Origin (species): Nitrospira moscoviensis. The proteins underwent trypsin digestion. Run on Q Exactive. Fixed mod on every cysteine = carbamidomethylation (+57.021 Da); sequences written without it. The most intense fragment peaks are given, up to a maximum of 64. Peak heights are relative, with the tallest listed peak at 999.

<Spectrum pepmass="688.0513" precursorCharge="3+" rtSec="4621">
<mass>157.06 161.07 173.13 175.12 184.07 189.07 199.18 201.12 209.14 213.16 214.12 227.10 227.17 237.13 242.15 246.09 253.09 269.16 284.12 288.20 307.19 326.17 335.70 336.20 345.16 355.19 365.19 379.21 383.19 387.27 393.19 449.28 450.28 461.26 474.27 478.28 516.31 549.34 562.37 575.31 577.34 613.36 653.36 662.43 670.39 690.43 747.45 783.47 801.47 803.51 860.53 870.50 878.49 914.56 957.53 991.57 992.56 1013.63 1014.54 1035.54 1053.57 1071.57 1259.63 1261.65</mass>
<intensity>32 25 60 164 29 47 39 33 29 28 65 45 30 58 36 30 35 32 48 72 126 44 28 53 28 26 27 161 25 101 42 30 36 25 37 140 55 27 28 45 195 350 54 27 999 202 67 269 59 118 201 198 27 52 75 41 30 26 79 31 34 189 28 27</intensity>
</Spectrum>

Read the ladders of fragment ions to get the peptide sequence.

Given a precursor m/z of 688.0513 and a charge of 3+, the neutral mass equals 2061.132 Da.

Reading from the C-terminal end, the y series starts at water plus a proton (19.018):
y1 175.12: +156.10 = R
y2 288.20: +113.08 = L/I
y3 387.27: +99.07 = V
y4 516.31: +129.04 = E
y5 613.36: +97.05 = P
y6 670.39: +57.03 = G
y7 783.47: +113.08 = L/I
y8 870.50: +87.03 = S
y9 957.53: +87.03 = S
y ion 1071.57: +114.04 = perhaps N, or G + G
y ion 1259.63: +188.06 = a gap (could be G + M, or S + T, in either order)
Remainder from the last y ion to MH+: 802.51 = an unread stretch

b series from the N-terminal end, starting value H+ (1.007):
b2 242.15: +241.14 = a gap (could be L/I + Q, in either order)
b3 379.21: +137.06 = H
b4 478.28: +99.07 = V
b5 577.34: +99.06 = V
b6 690.43: +113.09 = L/I
b7 803.51: +113.08 = L/I
b8 860.53: +57.02 = G
b9 991.57: +131.04 = M

These singly charged ions give only part of the sequence: [241.14]HVVLLGM[114.04]SSLGPEVLR. Any L could be I.

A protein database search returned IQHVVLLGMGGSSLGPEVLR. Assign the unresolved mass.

Gap 241.14 -> IQ (241.143)
Gap 114.04 -> GG (114.043)
The whole peptide comes to 2061.140 Da, against 2061.132 measured.

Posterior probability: 99%
Fragment assignments: 670.39 = y6, 613.36 = y5, 783.47 = y7, 690.43 = b6, 860.53 = b8, 870.50 = y8, 577.34 = b5, 1071.57 = y11, 175.12 = y1, 379.21 = b3, 478.28 = b4, 307.19 = y5++, 803.51 = b7, 387.27 = y3, 957.53 = y9, 288.20 = y2, 173.13 = internal-SL-CO, 237.13 = internal-HV, 516.31 = y4, 653.36 = y6-NH3, 336.20 = internal-HVV, 284.12 = internal-GPE, 189.07 = internal-GM, 227.10 = internal-PE, 326.17 = internal-PEV, 991.57 = b9, 199.18 = internal-LL-CO, 450.28 = a4, 242.15 = b2, 1053.57 = y11-H2O, 201.12 = internal-SL, 449.28 = internal-HVVL, 246.09 = internal-GMG, 227.17 = internal-LL, 209.14 = internal-HV-CO, 1259.63 = y13, 213.16 = internal-VL, 335.70 = y6++, 662.43 = a6, 1261.65 = b13-H2O, 365.19 = internal-QHV, 549.34 = a5, 355.19 = internal-SLGP, 161.07 = internal-GM-CO, 383.19 = internal-GPEV